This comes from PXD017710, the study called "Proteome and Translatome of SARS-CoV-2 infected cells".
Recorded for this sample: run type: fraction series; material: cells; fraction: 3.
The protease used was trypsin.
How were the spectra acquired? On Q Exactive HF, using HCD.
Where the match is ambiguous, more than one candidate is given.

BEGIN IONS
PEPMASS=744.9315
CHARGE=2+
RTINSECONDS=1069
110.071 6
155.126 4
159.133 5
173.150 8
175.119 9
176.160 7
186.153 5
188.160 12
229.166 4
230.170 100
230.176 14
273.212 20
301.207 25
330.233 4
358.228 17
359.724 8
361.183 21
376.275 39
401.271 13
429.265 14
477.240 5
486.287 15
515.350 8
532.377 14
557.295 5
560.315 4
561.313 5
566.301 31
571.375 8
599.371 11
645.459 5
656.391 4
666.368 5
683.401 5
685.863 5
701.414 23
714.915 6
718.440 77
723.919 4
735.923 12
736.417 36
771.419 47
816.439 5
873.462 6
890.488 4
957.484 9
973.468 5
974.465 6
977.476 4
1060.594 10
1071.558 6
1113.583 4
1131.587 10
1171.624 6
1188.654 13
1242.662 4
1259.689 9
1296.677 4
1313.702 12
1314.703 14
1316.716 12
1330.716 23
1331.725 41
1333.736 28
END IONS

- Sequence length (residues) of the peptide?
  A total of 11 residues.

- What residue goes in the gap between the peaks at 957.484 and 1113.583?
  The gap amounts to 156.099; the matching residue is arginine (R) at residue mass 156.101.

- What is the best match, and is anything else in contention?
  [+229.1629]-AGAGLGDGERK[+229.1629] (confident)

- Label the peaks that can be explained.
  cleaved tag = 230.170; y4 = 718.440; b7 = 771.419; y1 = 376.275; precursor-17(2+) = 736.417; b1 = 301.207; y4-17 = 701.414; a1 = 273.212; b2 = 358.228; b4 = 486.287; y2 = 532.377; b3 = 429.265; y10 = 1188.654; a3 = 401.271; precursor-18(2+) = 735.923; b5 = 599.371; y8 = 1060.594; b9 = 957.484; y2-17 = 515.350; a5 = 571.375; y10-17 = 1171.624; y6-17 = 873.462; b10(2+) = 557.295; y5-17 = 816.439; a2 = 330.233; b6 = 656.391; y6 = 890.488; b10 = 1113.583

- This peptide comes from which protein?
  Serrate RNA effector molecule homolog (SRRT, Q9BXP5), residues 291 to 301.

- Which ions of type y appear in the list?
  y1, y2, y4, y6, y8 and y10.